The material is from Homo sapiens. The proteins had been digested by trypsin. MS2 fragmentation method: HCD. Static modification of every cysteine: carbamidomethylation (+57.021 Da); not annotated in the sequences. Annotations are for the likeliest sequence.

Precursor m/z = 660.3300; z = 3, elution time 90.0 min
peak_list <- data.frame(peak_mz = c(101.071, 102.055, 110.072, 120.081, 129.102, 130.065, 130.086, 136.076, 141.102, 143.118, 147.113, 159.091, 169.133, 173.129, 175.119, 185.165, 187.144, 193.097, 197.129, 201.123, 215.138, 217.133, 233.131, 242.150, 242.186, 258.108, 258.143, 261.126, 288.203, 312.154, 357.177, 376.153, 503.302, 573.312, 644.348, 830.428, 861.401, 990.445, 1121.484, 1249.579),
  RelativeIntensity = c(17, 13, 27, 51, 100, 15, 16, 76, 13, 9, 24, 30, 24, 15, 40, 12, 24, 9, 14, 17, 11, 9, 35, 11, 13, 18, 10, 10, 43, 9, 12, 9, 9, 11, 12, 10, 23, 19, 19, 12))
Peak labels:
imm. E: 102.06
y1: 175.12
b2-CH4SO: 197.13
a2: 233.13
int. AAV: 242.15
int. DAA: 258.11
b2: 261.13
y2: 288.20
b3-CH4SO: 312.15
int. DAAV: 357.18
b3: 376.15
y8: 861.40
y9: 990.45
y10: 1121.48
y11: 1249.58
Ranking:
  M[Oxidation]LDAAVIKMEGGTENDLR (90%)
Bonds covered: 8 of 17
From protein: Serrate RNA effector molecule homolog (SRRT, Q9BXP5)
Protein positions: 249-266
Residues the ladder does not order: M1-L2, A4-I7, G11-D16